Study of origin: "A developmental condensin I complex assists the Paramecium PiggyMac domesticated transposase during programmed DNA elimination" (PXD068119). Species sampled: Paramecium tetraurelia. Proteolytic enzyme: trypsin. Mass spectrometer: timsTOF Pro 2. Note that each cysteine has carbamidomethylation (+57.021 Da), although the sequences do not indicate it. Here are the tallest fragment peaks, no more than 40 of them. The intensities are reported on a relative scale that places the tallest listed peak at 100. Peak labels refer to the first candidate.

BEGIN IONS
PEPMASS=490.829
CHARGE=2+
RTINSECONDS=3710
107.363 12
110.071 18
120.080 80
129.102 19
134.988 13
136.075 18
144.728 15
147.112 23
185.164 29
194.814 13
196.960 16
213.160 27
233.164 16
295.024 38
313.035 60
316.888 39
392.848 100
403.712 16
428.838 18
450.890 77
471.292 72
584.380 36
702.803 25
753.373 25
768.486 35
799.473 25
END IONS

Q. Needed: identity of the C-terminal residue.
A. Lysine, symbol K.

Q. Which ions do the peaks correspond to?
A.
  129.102 y1-H2O+
  147.112 y1+
  185.164 a2+
  213.160 b2+
  471.292 y4+
  584.380 y5+
  768.486 y7+

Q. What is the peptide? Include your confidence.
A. VIAILPNLK
Assignment confidence: 98%

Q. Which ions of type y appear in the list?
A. y1, y4, y5 and y7.

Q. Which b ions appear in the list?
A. b2.